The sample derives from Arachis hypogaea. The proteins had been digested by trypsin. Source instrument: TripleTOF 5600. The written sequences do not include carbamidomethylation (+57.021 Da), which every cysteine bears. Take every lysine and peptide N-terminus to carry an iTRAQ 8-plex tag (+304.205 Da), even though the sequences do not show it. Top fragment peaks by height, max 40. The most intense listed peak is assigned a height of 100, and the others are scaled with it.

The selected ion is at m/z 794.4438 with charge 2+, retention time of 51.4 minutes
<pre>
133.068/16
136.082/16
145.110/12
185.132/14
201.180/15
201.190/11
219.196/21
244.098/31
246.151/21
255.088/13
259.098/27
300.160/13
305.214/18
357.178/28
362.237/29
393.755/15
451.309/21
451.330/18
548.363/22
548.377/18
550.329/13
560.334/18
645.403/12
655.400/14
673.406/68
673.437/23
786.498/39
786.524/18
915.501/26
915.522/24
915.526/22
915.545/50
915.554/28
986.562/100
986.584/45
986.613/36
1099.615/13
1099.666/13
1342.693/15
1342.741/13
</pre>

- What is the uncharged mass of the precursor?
  Evaluating 2 × (m/z − 1.00728) gives 1586.873 Da.

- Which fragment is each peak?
  362.237: b1, 560.334: b3, 673.406: b4, 786.498: b5, 915.545: b6, 986.584: b7, 1099.666: b8, 1342.741: b10, 357.178: y3-NH3, 655.400: b4-H2O, 305.214: whole tag

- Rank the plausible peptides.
  GPTLLEALDQIN
Match probability: 99%

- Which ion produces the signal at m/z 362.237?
  Identity of m/z 362.237: b1 - the first residue (G), charge 1+.

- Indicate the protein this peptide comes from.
  Elongation factor 1-alpha (Ahy_A09g041498, A0A445BD10), residues 222 to 233 (other genes whose proteins hold it: 4).